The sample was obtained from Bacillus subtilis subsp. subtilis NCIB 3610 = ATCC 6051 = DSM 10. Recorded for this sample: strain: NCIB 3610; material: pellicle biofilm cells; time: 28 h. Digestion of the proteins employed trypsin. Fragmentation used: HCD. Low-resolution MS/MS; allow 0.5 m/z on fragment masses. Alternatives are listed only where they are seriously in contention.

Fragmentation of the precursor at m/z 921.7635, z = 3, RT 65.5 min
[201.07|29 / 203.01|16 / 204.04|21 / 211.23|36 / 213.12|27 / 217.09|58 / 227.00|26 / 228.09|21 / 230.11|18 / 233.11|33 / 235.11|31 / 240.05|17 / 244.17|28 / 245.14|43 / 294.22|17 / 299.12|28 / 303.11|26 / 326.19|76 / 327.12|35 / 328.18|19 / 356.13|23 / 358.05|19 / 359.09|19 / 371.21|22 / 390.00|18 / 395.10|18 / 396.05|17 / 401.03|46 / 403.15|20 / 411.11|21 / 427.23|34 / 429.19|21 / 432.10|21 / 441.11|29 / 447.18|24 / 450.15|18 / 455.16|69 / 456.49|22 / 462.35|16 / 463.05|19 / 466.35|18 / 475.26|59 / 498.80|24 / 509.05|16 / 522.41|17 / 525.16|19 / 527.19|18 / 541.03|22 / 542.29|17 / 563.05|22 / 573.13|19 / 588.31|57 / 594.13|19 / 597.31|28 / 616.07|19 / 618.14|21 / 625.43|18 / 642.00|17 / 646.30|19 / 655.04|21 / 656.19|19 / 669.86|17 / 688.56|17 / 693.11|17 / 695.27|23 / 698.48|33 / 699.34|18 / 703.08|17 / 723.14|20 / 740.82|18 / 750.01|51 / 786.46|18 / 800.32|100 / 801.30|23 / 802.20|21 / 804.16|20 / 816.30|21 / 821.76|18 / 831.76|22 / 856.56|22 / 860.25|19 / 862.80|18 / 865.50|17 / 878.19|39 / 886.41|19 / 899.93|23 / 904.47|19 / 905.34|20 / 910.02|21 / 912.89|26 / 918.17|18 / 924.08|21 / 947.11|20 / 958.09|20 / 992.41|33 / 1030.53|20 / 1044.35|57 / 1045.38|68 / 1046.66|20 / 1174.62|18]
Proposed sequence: FFDDYDLSVYPLDEPFPDIGDVGK (99%)
Modifications: none; Theoretical neutral mass: 2762.2639 Da; Matched intensity: 17%; Backbone bonds with an ion: 8 of 23; Taxon: Bacillus subtilis; Residues the ladder does not order: F1-D4, Y5-Y10, P11-E14, P15-F16, P17-D18, G20-D21, G23-K24
Assignments: y2 204.04, y3 303.11, y5 475.26, y6 588.31, y8 800.32, y10 1044.35, y14(2+) 750.01, b4 525.16, b14(2+) 860.25, y8 iso1 801.30